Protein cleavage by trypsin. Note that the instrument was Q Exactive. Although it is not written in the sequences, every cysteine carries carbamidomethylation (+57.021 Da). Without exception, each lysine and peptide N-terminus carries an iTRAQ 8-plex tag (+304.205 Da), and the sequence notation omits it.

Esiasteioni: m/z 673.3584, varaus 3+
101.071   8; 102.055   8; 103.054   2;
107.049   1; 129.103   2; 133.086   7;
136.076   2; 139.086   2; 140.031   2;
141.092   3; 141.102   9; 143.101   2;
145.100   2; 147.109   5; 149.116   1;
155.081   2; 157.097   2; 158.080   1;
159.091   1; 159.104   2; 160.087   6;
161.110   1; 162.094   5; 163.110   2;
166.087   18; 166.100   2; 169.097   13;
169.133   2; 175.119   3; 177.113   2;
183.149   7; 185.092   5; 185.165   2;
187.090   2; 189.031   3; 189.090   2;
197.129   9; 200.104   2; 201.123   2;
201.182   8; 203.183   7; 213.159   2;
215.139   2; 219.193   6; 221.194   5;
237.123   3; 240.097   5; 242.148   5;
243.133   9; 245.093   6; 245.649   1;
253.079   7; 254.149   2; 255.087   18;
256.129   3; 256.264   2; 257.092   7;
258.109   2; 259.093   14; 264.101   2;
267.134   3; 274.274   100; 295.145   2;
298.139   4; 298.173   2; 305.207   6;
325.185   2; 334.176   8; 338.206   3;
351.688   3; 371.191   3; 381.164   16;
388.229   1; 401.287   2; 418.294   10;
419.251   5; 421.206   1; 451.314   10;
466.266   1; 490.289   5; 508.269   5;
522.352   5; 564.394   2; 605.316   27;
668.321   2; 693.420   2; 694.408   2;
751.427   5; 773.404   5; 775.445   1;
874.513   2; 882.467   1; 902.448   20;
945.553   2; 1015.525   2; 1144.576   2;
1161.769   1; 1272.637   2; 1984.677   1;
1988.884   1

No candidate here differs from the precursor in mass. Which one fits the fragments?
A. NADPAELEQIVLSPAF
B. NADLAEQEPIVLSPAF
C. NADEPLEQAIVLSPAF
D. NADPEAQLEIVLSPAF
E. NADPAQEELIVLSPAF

Answer: A
How many b and y ions match? 13 for A, 8 for B, 9 for C, 9 for D and 9 for E.

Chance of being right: 99%
Assigned peaks:
101.071 imm. Q
102.055 imm. E
166.087 y(1)
237.123 y(2)
334.176 y(3)
419.251 b(1)
421.206 y(4)
490.289 b(2)
605.316 b(3)
773.404 b(5)
874.513 y(8)
902.448 b(6)
1015.525 b(7)
1144.576 b(8)
1272.637 b(9)